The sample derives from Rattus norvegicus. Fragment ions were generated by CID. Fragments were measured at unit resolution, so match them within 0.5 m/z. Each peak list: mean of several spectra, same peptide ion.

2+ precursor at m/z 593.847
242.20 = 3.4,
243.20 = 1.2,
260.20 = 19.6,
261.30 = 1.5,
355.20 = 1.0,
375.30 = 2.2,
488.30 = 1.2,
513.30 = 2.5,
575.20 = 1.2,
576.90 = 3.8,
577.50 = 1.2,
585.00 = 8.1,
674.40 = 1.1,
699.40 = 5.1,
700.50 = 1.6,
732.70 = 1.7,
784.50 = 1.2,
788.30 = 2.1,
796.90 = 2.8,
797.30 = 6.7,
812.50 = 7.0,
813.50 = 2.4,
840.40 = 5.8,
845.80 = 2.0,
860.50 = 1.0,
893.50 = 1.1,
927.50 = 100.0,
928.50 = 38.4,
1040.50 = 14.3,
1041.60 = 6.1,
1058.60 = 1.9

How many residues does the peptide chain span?
9 residues.

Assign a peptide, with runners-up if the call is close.
KYFFLLDLK
Estimated confidence: 0.99

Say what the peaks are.
y2-H2O (242.20), y2 (260.20), y3 (375.30), parent-H2O++ (585.00), b5 (699.40), b5 isotope (700.50), b6 (812.50), b6 isotope (813.50), b7 (927.50), b7 isotope (928.50), b8 (1040.50)

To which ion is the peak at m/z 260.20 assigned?
The m/z 260.20 peak is y2, meaning the last 2 residues (LK), charge 1+.

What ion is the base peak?
The annotation at m/z 927.50 is b7, which stands for the first 7 residues (KYFFLLD), charge 1+.

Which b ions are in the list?
b5, b6, b7 and b8.